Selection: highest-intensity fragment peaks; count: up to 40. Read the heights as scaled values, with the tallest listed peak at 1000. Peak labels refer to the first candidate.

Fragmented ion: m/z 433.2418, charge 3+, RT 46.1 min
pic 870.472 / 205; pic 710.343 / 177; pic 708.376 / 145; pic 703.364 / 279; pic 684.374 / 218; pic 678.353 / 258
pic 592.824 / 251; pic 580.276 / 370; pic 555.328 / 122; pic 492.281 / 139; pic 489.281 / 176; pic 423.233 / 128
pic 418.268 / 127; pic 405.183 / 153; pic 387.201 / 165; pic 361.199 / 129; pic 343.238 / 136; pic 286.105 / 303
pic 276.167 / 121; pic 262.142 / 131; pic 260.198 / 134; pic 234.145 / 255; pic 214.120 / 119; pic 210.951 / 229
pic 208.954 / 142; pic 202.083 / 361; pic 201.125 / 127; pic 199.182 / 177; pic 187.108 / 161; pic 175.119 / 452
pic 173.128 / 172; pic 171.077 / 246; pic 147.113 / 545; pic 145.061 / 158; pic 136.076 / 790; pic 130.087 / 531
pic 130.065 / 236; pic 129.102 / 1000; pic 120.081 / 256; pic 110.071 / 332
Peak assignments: 147.113 -> y1 +K | 234.145 -> y2 +S | 418.268 -> y4 +LA | 555.328 -> y5 +H | 684.374 -> y6 +E | 870.472 -> y7 +K[Carboxymethyl] | 492.281 -> y8 2+ +L | 592.824 -> y10 2+ +SN | 201.125 -> b2 +IS | 129.102 -> y1-H2O | 130.087 -> y1-NH3 | 173.128 -> a2 | 110.071 -> Imm-H
Interpretation: ISNLK[Carboxymethyl]EHLASK - 0.75
Neutral mass: 1296.704 Da

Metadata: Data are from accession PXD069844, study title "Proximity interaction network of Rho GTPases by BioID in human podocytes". The sample originates from Homo sapiens. Sample details: material: immortalized podocytes, streptavidin pulldown; treatment: BioID bait Rac1; genotype: wild type. Proteins were proteolysed with trypsin. Instrument = Orbitrap Fusion.